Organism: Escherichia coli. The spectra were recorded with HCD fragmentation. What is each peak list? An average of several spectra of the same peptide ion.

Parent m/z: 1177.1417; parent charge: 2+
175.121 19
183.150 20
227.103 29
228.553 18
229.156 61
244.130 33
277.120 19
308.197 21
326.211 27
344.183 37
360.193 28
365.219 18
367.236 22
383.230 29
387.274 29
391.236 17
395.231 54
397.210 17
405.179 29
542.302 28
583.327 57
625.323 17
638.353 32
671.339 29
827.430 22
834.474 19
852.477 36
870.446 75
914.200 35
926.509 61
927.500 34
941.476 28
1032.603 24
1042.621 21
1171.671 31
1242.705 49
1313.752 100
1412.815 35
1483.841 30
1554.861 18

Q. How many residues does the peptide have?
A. It has 22 residues.

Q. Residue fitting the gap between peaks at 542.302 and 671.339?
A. The interval measures 129.037 and matches glutamate (E), residue mass 129.043.

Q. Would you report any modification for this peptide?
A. Affirmative: cyclisation to pyroglutamate on E1.

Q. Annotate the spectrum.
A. 175.121 y1 +R; 387.274 y3 +LV; 1042.621 y9; 1171.671 y10 +E; 1242.705 y11 +A; 1313.752 y12 +A; 1412.815 y13 +V; 1483.841 y14 +A; 1554.861 y15 +A; 395.231 b4; 542.302 b5 +F; 671.339 b6 +E; 870.446 b8 +QA; 941.476 b9 +A; 367.236 a4; 277.120 int(FE); 344.183 int(TEL); 405.179 int(FEQ)

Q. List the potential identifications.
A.
1. E[Glu->pyro-Glu]ALVFEQAAVAAETELQALLVR (99%)

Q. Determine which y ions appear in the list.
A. y1, y3, y9, y10, y11, y12, y13, y14 and y15.